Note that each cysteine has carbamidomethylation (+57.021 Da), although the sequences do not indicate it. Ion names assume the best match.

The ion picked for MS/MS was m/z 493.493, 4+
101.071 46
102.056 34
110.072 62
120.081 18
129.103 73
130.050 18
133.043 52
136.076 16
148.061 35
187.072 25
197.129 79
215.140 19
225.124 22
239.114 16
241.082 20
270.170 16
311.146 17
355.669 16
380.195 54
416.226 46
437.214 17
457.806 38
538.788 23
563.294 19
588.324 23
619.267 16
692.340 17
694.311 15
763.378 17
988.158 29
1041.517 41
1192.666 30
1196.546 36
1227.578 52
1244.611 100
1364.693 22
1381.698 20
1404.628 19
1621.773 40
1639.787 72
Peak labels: y6+ 619.267, y11+ 1244.611, y12+ +C 1404.628, b10+ 1192.666, y2-NH3+ 187.072, y11-NH3+ 1227.578, y12-NH3++ 694.311, b4-NH3+ 437.214, b6-NH3++ 355.669, b9-NH3++ 538.788, b10-NH3++ 588.324, Q immonium 101.071, H immonium 110.072, C(cam) immonium 133.043
What it could be:
1) KTHSLCPRLVCGDKDQG	good
Modifications: only the fixed ones; Elemental formula: C80H135N27O27S2; Source protein: Apolipoprotein C-IV (APOC4, P55056); Protein positions: 111-127; Organism: Homo sapiens; Neutral mass: 1969.943 Da

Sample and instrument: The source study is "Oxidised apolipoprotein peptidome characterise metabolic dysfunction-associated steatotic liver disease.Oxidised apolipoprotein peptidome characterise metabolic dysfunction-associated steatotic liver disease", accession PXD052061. Sampled organism(s): Homo sapiens. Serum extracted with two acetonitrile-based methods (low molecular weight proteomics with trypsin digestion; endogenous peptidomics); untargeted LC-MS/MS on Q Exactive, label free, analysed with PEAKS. Protease treatment was omitted before the peptides were measured. What were the spectra measured on? Q Exactive.